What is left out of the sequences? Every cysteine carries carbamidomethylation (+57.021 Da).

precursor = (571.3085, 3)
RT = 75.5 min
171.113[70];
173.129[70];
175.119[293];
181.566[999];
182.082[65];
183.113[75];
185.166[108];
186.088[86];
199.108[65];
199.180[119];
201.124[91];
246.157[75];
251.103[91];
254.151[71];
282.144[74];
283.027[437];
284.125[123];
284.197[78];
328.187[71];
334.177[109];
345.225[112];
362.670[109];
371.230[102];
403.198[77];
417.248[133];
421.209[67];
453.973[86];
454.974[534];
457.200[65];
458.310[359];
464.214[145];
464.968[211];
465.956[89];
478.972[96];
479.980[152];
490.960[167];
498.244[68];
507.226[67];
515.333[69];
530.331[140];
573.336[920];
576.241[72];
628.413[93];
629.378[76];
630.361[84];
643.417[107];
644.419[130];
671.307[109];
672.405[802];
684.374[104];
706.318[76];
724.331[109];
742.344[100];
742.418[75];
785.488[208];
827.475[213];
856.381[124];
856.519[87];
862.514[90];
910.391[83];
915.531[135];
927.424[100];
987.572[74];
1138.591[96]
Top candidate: YK(+42.01)SYSANALVDLVAR
Confidence: 0.85
Other possibilities: (+42.01)-YKSYSANALVDLVAR [0.15]
PTMs: acetylation on K2
Elemental formula: C77H122N20O24
Monoisotopic mass: 1710.8941 Da
Error: +5.6 ppm
Matched intensity: 45%
Bonds covered: 12 of 14
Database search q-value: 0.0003
Species: Saccharomyces cerevisiae
Annotated peaks, assuming the first:
573.336  y5
672.405  y6
458.310  y4
175.119  y1
785.488  y7
464.214  b8^2
856.381  b7
284.125  b4-NH3^2
345.225  y3
334.177  b2
671.307  b5
724.331  b6-H2O
362.670  b6-H2O^2
742.344  b6
927.424  b8
251.103  SY internal
856.519  y8
186.088  AN internal
910.391  b8-NH3
284.197  ALV internal
403.198  b3-H2O
246.157  y2
328.187  LVD internal
171.113  VA internal
421.209  b3

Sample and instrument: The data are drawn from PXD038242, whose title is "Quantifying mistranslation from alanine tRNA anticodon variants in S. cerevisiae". Sample origin: Saccharomyces cerevisiae. Sample details: material: cells; medium: medium lacking leucine and uracil. Proteins were proteolysed with trypsin. These are HCD spectra acquired on Orbitrap Eclipse.